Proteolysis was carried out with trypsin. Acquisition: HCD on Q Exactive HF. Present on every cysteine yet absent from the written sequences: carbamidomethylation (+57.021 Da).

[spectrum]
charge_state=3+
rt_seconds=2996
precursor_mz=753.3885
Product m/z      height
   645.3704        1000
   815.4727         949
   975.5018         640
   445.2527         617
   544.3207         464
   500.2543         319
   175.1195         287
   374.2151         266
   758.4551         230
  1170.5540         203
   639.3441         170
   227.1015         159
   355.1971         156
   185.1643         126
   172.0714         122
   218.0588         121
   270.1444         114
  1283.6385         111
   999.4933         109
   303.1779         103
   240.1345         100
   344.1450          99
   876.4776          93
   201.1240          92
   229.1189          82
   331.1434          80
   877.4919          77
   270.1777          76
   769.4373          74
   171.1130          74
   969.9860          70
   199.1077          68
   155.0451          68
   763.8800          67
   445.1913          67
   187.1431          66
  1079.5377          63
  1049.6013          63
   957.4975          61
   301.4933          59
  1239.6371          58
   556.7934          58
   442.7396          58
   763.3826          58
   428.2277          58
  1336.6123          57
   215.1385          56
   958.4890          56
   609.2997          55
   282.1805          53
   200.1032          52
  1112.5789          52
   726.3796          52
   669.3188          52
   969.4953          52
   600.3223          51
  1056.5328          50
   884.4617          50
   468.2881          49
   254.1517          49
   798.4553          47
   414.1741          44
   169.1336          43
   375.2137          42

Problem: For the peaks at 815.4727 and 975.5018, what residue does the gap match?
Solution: Here the gap is 160.0291, a match for cysteine (C) with carbamidomethylation with its residue mass of 160.0306.

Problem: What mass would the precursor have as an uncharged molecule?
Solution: The expression (m/z − 1.00728) × 3 evaluates to 2257.144 Da.

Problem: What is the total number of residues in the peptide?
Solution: Residue count: 21.

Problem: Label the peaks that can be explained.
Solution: y1 +R at 175.12; y2 +Q at 303.18; y3 +A at 374.22; y4 +A at 445.25; y5 +V at 544.32; y6 +T at 645.37; y7 +L at 758.46; y8 +G at 815.47; y9 +C at 975.50; b2 +GN at 172.07; b6 at 639.34; b7 +S at 726.38; b11 at 1170.55; b12 +L at 1283.64; y4-NH3 at 428.23; y8-NH3 at 798.46; y9-H2O at 957.50; y9-NH3 at 958.49; b2-NH3 at 155.05; b19-H2O²⁺ at 969.50; b19-NH3²⁺ at 969.99; GL internal at 171.11; TL-CO internal at 187.14; PE-CO internal at 199.11; AQ internal at 200.10; IS internal at 201.12; TL internal at 215.14; CG internal at 218.06; PE internal at 227.10; LD internal at 229.12; LCG internal at 331.14; LDD internal at 344.15; PEK internal at 355.20; TLDD internal at 445.19

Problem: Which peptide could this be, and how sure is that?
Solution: GNPEKISTLDDLCGLTVAAQR (confidence 98%)

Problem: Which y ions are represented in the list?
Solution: y1, y2, y3, y4, y5, y6, y7, y8 and y9.